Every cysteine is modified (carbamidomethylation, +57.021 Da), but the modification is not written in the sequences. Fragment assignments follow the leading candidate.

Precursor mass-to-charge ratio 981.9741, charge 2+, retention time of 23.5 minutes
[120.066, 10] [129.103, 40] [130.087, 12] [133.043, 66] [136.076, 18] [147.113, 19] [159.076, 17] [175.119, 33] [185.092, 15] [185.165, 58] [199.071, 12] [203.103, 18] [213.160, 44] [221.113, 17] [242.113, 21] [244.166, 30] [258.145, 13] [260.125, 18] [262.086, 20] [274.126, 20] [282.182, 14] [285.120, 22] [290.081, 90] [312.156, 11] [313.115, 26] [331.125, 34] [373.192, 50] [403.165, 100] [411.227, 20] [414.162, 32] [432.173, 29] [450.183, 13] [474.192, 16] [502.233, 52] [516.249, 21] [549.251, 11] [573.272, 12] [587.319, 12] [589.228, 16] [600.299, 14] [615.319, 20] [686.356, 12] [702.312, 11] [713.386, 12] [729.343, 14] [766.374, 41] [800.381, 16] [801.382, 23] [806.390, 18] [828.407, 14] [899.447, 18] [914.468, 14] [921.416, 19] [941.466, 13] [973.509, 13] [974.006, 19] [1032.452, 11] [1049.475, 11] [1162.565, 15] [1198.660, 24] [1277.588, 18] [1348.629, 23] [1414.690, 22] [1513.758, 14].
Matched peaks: 120.07 y1, 221.11 y2, 450.18 y5, 549.25 y6, 806.39 y8, 921.42 y9, 1049.48 y10, 1162.57 y11, 1277.59 y12, 1348.63 y13, 213.16 b2, 373.19 b3, 502.23 b4, 615.32 b5, 686.36 b6, 801.38 b7, 914.47 b8, 1414.69 b12, 1513.76 b13, 203.10 y2-H2O, 260.13 y3-H2O, 432.17 y5-H2O, 1032.45 y10-NH3, 573.27 y11-NH3++, 185.17 a2, 587.32 a5, 331.13 int. GDGT, 403.17 int. LCE, 516.25 int. LCEL, 133.04 imm C(cam)
Candidate: VLCELADLQDKEVGDGTT - 0.99
Mods: only the fixed ones | Theoretical neutral mass: 1961.9252 Da | Error: +4.3 ppm | Bond coverage: 13 of 17 | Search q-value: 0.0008 | Source protein: T-complex protein 1 subunit alpha (TCP1, P17987) | Location: 74-91 | Peptide ends: one end was not made by the enzyme | Order not shown by the fragments: V1-L2, K11-E12, G14-G16

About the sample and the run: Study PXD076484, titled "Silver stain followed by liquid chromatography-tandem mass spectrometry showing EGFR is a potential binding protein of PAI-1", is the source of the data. Biological source: Homo sapiens. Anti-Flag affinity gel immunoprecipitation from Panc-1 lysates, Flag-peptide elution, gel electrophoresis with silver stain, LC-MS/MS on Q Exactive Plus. Experimental condition: strain: Panc-1; material: pancreatic ductal adenocarcinoma cells; treatment: pull-down with bait Flag-PAI-1; extract: anti-Flag immunoprecipitate. The enzyme used for digestion was trypsin. The peptide ions were fragmented by HCD; the mass spectrometer was Q Exactive Plus.